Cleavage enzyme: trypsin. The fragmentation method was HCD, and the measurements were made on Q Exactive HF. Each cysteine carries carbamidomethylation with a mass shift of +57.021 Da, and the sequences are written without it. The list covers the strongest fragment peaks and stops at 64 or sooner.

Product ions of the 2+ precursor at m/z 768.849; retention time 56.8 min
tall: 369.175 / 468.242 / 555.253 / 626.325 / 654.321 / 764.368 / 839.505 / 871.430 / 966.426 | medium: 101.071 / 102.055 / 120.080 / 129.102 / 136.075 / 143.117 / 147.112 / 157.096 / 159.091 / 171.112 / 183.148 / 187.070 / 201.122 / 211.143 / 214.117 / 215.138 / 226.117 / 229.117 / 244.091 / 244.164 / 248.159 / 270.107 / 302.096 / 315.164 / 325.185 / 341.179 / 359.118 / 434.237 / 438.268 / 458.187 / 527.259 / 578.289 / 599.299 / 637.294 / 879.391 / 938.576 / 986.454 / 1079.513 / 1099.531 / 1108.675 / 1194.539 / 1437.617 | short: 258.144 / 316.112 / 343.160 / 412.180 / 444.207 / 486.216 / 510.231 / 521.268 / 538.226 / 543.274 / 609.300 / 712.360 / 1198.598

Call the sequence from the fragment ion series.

Precursor record: m/z 768.849 | charge 2+ | neutral mass 1535.683 Da.

The y ions, taken from the C-terminus, build up from water plus a proton (19.018):
y1 147.112: +128.094 = K
y2 248.159: +101.047 = T
y3 434.237: +186.078 = W
y4 521.268: +87.031 = S
y5 578.289: +57.021 = G
y6 764.368: +186.079 = W
y7 879.391: +115.023 = D
y8 966.426: +87.035 = S
y9 1079.513: +113.087 = L/I
y10 1194.539: +115.026 = D
y(n) 1437.617: +243.078 = a gap, perhaps D + Q, or E + N
Subtracting the last y ion from MH+: 99.07 = V

b ladder (N-terminus first), start = proton (1.007):
b(n) 157.096: +156.089 = a gap, perhaps R, or G + V
b(n) 214.117: +57.021 = G
b(n) 343.160: +129.043 = E
b(n) 458.187: +115.027 = D

Across the two ladders, b 157.096 to the complement of y 1437.617: 57.01 = G

Matched peptide: VGGEDISDWGSWTK. Calculated mass: 1535.689 Da. Telling L from I takes more than these masses.

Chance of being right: 99%
Matched peaks:
* 147.112 = y1+
* 248.159 = y2+
* 434.237 = y3+
* 521.268 = y4+
* 578.289 = y5+
* 764.368 = y6+
* 879.391 = y7+
* 966.426 = y8+
* 1079.513 = y9+
* 1194.539 = y10+
* 1437.617 = y13+
* 157.096 = b2+
* 214.117 = b3+
* 343.160 = b4+
* 458.187 = b5+
* 129.102 = a2+
* 315.164 = a4+
* 244.091 = int. GGE
* 302.096 = int. GED
* 359.118 = int. GGED
* 102.055 = E immonium
* 159.091 = W immonium